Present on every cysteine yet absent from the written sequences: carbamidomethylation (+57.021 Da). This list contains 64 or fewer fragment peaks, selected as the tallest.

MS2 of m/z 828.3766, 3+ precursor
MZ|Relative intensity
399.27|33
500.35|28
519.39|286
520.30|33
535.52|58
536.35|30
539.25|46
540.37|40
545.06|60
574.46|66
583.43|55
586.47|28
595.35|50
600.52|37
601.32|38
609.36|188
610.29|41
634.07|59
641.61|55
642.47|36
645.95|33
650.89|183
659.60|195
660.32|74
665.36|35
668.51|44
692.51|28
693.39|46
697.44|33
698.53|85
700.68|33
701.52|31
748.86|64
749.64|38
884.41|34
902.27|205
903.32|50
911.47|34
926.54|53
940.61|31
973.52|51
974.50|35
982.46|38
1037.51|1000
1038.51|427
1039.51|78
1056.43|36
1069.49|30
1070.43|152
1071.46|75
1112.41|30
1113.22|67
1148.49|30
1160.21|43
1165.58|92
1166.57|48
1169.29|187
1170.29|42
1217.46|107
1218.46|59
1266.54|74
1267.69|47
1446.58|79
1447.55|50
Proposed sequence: YGHNEGDEPAFTQPQM(+15.99)YELIK, firm
Precursor error: -1.3 ppm
Backbone bonds with an ion: 9 of 20
Measured neutral mass: 2482.108 Da
Residues the ladder does not order: Y1-E5, G6-E8, P9-A10, P14-M16, Y17-L19
Ion assignments: 1037.51 (y8); 1038.51 (y8 13C); 519.39 (y8^2); 902.27 (b8); 659.60 (b12^2); 609.36 (b11^2); 1169.29 (b20^2); 650.89 (b12-H2O^2); 1070.43 (b10); 1217.46 (b11); 1165.58 (y9); 698.53 (y11-H2O^2); 1446.58 (b13); 1071.46 (b10 13C); 1266.54 (y10); 1218.46 (b11 13C); 903.32 (b8 13C); 1447.55 (b13 13C); 1166.57 (y9 13C); 1267.69 (y10 13C); 601.32 (b5); 665.36 (y5); 1112.41 (b19^2)

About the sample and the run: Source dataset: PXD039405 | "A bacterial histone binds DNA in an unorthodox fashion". Protease for the digest: trypsin. Fragmentation | CID. Fragments were measured at unit resolution, so match them within 0.5 m/z.